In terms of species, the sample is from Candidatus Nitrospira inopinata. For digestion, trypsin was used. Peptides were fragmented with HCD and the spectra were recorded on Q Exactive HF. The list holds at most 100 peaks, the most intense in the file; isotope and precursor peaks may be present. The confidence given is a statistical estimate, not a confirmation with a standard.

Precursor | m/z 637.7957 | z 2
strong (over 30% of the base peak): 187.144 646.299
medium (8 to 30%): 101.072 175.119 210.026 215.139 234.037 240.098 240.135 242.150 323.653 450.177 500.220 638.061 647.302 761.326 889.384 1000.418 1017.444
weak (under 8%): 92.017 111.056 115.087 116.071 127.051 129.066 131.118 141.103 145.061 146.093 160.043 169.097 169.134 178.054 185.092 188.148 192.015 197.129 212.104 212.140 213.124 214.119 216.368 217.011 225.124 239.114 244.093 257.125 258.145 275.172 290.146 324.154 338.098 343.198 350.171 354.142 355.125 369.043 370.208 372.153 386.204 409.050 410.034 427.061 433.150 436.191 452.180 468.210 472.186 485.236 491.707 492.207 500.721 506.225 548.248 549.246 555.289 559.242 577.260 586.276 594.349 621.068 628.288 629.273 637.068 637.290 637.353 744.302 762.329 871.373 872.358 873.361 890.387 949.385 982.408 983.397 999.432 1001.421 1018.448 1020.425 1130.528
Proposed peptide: (carb)-TIQQDPVC(cam)DR
Certainty: probable, 85%
Also possible: none
Error: +3.7 ppm; Matched intensity: 62%; Backbone bonds with an ion: 9 of 9; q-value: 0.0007; Organism: Candidatus Nitrospira; Measured neutral mass: 1273.577 Da; Order taken from the database: none
Matched peaks: 101.07 [imm. Q], 145.06 [b1], 169.13 [int. PV-CO], 175.12 [y1], 197.13 [int. PV], 240.14 [b2-H2O], 242.15 [int. IQ], 244.09 [int. QD], 257.13 [int. QQ], 258.15 [b2], 290.15 [y2], 323.65 [y5^2+], 324.15 [y5^2+ M+1], 370.21 [int. IQQ], 372.15 [int. QQD], 386.20 [b3], 433.15 [y3-NH3], 436.19 [y7-H2O^2+], 450.18 [y3], 472.19 [int. DPVC(cam)], 485.24 [int. IQQD], 500.22 [y8-H2O^2+], 500.72 [y8-H2O^2+ M+1], 549.25 [y4], 628.29 [y5-H2O], 646.30 [y5], 647.30 [y5 M+1], 744.30 [y6-NH3], 761.33 [y6], 762.33 [y6 M+1], 871.37 [y7-H2O], 872.36 [y7-NH3], 873.36 [y7-NH3 M+1], 889.38 [y7], 890.39 [y7 M+1], 999.43 [y8-H2O], 1000.42 [y8-NH3], 1001.42 [y8-NH3 M+1], 1017.44 [y8], 1018.45 [y8 M+1], 1130.53 [y9]